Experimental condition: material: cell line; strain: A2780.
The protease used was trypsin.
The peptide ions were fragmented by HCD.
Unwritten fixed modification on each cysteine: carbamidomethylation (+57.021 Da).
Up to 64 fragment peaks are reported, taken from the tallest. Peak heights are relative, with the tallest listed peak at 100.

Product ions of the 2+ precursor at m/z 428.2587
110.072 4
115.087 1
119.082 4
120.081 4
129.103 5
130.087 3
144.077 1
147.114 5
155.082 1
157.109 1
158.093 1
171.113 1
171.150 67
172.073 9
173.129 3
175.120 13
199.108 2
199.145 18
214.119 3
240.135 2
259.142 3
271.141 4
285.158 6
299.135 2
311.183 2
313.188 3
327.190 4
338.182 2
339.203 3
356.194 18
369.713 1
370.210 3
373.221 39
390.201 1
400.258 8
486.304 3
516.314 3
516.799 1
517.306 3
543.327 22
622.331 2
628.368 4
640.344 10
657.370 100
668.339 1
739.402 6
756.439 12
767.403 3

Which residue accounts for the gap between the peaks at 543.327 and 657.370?
The interval measures 114.043 and matches asparagine (N), residue mass 114.043.

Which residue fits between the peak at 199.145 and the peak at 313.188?
The spacing of 114.043 matches asparagine (N), whose residue mass is 114.043.

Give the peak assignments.
175.120 [y1 +R]; 373.221 [y3 +PT]; 486.304 [y4 +I]; 543.327 [y5 +G]; 657.370 [y6 +N]; 756.439 [y7 +V]; 199.145 [b2 +VV]; 313.188 [b3 +N]; 370.210 [b4 +G]; 157.109 [y1-H2O]; 158.093 [y1-NH3]; 259.142 [y2-NH3]; 356.194 [y3-NH3]; 640.344 [y6-NH3]; 171.150 [a2]; 144.077 [internal NG-CO]; 171.113 [internal GI]; 172.073 [internal NG]; 199.108 [internal PT]; 214.119 [internal VN]; 271.141 [internal VNG]; 285.158 [internal NGI]

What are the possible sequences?
1. VVNGIPTR: 0.99

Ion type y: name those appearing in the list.
y1, y3, y4, y5, y6 and y7.

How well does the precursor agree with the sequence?
Error in ppm: +6.4 (calculated m/z 428.2560).

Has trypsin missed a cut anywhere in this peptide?
There are none.